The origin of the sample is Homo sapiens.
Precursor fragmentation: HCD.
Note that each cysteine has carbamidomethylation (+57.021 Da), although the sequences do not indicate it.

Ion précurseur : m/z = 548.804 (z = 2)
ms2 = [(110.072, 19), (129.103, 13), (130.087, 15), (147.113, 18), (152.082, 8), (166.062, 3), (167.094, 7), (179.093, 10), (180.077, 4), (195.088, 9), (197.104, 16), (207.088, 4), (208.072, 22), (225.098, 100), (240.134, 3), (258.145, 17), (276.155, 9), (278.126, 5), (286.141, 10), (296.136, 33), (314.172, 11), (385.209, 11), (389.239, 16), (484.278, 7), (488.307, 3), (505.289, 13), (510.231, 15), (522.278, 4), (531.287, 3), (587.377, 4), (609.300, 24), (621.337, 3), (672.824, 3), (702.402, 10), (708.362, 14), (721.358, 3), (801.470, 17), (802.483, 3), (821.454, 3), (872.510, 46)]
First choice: SHAVDVVLEK
Match confidence: 99%
Elemental formula: C48H81N13O16 | Theoretical neutral mass: 1095.5924 Da | Matched intensity: 83% | Neutral mass: 1095.593 Da | Order not fixed by the main ion series: none
Fragment annotation: 225.098 b2, 872.510 y8, 296.136 b3, 609.300 b6, 110.072 imm H, 147.113 y1, 258.145 y2-H2O, 801.470 y7, 197.104 a2, 389.239 y3, 510.231 b5, 130.087 y1-NH3, 708.362 b7, 505.289 y9 2+, 129.103 y1-H2O, 314.172 internal VDV, 385.209 internal AVDV, 286.141 internal AVD, 702.402 y6, 276.155 y2, 278.126 b3-H2O, 587.377 y5, 207.088 b2-H2O, 488.307 y4, 821.454 b8